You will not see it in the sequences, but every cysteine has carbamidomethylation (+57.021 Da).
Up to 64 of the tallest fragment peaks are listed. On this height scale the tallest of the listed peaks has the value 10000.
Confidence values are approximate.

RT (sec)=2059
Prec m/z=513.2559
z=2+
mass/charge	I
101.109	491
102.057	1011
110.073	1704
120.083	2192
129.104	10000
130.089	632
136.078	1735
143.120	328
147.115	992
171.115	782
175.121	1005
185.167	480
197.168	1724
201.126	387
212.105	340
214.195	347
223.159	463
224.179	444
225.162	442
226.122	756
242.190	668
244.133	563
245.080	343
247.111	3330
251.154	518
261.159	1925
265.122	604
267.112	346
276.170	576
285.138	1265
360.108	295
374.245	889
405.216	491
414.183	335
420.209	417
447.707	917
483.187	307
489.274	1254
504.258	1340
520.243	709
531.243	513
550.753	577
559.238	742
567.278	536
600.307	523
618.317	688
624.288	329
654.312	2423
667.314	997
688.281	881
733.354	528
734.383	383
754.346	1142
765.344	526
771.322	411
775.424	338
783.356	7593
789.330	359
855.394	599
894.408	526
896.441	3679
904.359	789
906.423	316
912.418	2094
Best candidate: IGTSFDETR
ID confidence: 99%
Modified residues: none
Calculated mass: 1024.4825 Da
Error: +14.3 ppm
Intensity explained: 19%
Backbone bonds with an ion: 8 of 8
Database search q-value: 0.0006
Neutral mass: 1024.497 Da
Identified fragments:
- 175.121: y1
- 276.170: y2
- 405.216: y3
- 520.243: y4
- 667.314: y5
- 754.346: y6
- 855.394: y7
- 912.418: y8
- 171.115: b2
- 894.408: y8-H2O
- 447.707: y8-H2O++
- 143.120: a2
- 102.057: E immonium
- 120.083: F immonium
Further peaks fit a co-eluting peptide: KIESFMNR [z=2] - b2 242.190, y3 420.209, y4 567.278, y5 654.312, y6 783.356, y7 896.441

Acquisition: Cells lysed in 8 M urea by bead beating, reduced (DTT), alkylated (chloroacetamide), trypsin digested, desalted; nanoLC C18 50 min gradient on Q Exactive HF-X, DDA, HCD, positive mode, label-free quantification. Recorded for this sample: material: bacterial cells; medium: meat simulation medium; time: exponential growth phase. The enzyme used for digestion was trypsin. Peptides were fragmented with HCD and the spectra were recorded on Q Exactive HF-X.